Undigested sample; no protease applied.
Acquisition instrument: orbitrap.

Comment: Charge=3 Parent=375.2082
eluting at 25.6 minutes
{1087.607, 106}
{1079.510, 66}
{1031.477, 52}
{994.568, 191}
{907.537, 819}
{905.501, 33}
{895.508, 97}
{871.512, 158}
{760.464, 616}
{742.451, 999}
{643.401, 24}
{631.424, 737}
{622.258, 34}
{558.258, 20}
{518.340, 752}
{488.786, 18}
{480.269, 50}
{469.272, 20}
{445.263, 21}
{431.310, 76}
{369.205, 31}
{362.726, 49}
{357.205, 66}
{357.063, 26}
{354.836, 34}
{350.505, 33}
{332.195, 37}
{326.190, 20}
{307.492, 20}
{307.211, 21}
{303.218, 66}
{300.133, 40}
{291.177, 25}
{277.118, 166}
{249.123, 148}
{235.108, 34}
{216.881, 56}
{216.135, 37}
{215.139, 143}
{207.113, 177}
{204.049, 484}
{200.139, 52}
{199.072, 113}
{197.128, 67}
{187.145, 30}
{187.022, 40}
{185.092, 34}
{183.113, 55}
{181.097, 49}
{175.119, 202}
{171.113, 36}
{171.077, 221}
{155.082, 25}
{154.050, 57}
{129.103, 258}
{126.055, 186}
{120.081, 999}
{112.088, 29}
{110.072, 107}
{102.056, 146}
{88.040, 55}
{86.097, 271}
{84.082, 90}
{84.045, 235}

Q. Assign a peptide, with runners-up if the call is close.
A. {"ESFEISKKR": "99%"}

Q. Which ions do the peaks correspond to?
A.
84.05  Imm-E-H2O
84.08  Imm-K-NH3
86.10  Imm-L/I
102.06  a1
112.09  Imm-R-NH3
120.08  Imm-F
175.12  y1
199.07  b2-H2O
207.11  int. SF-CO
216.14  int. SK
235.11  int. SF
249.12  int. FE-CO
277.12  int. FE
303.22  y2
307.21  y5-H2O 2+
332.20  y8 3+
369.21  precursor-H2O 3+
431.31  y3
445.26  y7-H2O 2+
488.79  y8-H2O 2+
518.34  y4
631.42  y5
742.45  y6-H2O
760.46  y6
907.54  y7
994.57  y8